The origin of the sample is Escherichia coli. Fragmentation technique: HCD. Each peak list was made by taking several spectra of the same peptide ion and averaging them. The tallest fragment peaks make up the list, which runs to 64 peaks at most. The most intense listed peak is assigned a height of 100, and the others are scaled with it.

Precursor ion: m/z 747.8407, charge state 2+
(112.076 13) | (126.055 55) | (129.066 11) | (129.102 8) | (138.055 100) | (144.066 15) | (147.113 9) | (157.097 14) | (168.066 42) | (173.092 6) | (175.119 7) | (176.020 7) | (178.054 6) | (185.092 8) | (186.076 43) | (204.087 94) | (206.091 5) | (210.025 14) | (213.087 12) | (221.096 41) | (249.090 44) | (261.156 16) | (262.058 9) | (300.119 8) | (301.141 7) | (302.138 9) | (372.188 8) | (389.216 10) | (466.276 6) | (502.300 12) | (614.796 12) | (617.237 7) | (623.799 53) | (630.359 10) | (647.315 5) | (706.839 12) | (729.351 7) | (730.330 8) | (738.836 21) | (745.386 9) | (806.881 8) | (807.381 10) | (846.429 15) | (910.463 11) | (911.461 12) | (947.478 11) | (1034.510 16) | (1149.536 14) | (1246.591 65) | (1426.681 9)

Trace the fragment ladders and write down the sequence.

Precursor: m/z 747.8407; charge: 2+; neutral mass: 1493.667 Da.

y ions: C-terminus first, starting mass water plus a proton (19.018):
y1 147.113: +128.095 = K
y2 261.156: +114.043 = N
y3 389.216: +128.060 = Q
y4 502.300: +113.084 = L/I
y5 630.359: +128.059 = Q
y6 745.386: +115.027 = D
y7 846.429: +101.043 = T
y8 947.478: +101.049 = T
y9 1034.510: +87.032 = S
y10 1149.536: +115.026 = D
y11 1246.591: +97.055 = P
Final y -> MH+: 248.08 = a gap that fits M(+15.99) + T (order open)

Reading, N- to C-terminus: [gap 248.08]PDSTTDQLQNK (unresolved stretches are given as masses). L is written for L/I.

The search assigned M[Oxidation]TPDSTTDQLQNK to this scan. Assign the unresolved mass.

- M[Oxidation]T: calculated 248.083, observed 248.08
Peptide mass: 1493.667 Da (calculated).

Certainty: near certain
Peak labels:
y1-H2O: 129.102
y1: 147.113
b2-CH4SO: 185.092
a2: 221.096
b2: 249.090
y2: 261.156
int(PDS): 300.119
y3-NH3: 372.188
y3: 389.216
y4: 502.300
y11-H2O²⁺: 614.796
int(PDSTTD): 617.237
y11²⁺: 623.799
y5: 630.359
precursor-H2O²⁺: 738.836
y6: 745.386
y7: 846.429
y8: 947.478
y9: 1034.510
y10: 1149.536
y11: 1246.591